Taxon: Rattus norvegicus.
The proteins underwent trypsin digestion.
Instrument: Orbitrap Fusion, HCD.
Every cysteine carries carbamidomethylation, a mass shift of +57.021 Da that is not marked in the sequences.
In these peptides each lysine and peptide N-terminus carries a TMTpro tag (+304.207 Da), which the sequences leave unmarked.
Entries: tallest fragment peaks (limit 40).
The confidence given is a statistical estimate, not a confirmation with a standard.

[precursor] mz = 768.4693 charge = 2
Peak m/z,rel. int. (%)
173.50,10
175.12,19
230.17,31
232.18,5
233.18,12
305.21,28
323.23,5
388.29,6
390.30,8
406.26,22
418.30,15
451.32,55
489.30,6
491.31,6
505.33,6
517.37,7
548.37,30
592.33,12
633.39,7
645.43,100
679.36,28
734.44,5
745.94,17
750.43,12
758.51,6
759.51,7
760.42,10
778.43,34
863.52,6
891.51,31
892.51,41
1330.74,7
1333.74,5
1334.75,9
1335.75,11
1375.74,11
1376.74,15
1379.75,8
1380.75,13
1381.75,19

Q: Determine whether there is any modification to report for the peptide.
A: No, there is none to report.

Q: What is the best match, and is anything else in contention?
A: {"TGESVLPPK": "99%"}

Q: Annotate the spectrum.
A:
mz,ion
451.32,y1
548.37,y2
645.43,y3
758.51,y4
406.26,b1
592.33,b3
679.36,b4
778.43,b5
891.51,b6
760.42,b5-H2O
750.43,a5
863.52,a6
305.21,cleaved tag